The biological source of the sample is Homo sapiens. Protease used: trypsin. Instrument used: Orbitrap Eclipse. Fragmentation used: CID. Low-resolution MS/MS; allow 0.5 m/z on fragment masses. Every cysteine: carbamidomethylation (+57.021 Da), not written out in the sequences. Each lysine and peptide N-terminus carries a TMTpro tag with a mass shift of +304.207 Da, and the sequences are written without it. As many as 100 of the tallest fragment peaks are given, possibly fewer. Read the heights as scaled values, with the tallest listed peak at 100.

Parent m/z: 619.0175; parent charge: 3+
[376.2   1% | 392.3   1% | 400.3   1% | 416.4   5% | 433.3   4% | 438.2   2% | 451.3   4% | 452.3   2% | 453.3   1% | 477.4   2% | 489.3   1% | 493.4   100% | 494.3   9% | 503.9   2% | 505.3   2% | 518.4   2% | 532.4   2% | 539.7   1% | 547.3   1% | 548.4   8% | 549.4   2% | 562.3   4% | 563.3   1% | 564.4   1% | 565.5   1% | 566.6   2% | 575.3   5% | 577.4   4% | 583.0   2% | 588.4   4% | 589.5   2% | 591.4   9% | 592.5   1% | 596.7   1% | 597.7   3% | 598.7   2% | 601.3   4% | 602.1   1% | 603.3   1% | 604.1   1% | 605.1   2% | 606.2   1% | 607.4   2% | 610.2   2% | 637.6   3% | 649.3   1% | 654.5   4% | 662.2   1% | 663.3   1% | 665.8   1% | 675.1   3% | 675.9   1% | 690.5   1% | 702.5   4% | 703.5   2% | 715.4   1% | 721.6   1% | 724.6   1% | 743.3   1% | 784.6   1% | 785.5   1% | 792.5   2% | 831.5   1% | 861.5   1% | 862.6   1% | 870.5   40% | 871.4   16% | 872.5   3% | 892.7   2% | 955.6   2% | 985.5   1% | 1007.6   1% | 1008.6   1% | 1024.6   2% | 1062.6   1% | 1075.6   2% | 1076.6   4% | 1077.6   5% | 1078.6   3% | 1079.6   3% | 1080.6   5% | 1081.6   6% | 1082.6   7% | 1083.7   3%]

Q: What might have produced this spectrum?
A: SFYPAPGPWPK
Estimated probability: 95%
Also possible: none found

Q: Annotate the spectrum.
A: {"y(1)": 451.3, "y(2)": 548.4, "y(4)^2": 416.4, "y(6)^2": 493.4, "y(8)^2": 577.4, "b(3)": 702.5, "b(5)": 870.5, "b(9)^2": 654.5, "y(1)-H2O": 433.3, "y(2) iso1": 549.4, "b(3) iso1": 703.5, "b(5) iso1": 871.4}

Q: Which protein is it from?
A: Microtubule cross-linking factor 3 (MTCL3, Q5TF21), residues 797 to 807.

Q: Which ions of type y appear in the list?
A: y1, y2, y4, y6 and y8.

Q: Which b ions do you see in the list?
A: b3, b5 and b9.

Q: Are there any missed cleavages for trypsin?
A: Count: 0.